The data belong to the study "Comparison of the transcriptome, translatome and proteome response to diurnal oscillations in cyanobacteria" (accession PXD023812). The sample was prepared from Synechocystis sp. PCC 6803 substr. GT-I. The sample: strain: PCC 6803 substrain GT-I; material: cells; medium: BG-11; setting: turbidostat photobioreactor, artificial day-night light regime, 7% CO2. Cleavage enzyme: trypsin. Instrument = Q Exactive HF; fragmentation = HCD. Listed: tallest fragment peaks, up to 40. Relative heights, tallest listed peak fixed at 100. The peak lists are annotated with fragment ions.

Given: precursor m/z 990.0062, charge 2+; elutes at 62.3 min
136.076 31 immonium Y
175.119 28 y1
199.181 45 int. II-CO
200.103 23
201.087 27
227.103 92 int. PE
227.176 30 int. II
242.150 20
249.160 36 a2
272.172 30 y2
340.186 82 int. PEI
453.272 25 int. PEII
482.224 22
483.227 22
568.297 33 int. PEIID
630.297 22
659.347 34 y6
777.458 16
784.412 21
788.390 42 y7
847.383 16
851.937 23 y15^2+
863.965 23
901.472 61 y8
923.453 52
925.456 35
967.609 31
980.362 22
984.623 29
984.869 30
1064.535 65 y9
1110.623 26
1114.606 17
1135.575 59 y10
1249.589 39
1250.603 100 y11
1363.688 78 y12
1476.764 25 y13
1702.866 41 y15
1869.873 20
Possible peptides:
#1 IYPEIIDAYLESATQPR - 0.99
Error: -3.5 ppm | Residues whose order the peaks leave open: I1-Y2, P3-E4, S12-Q15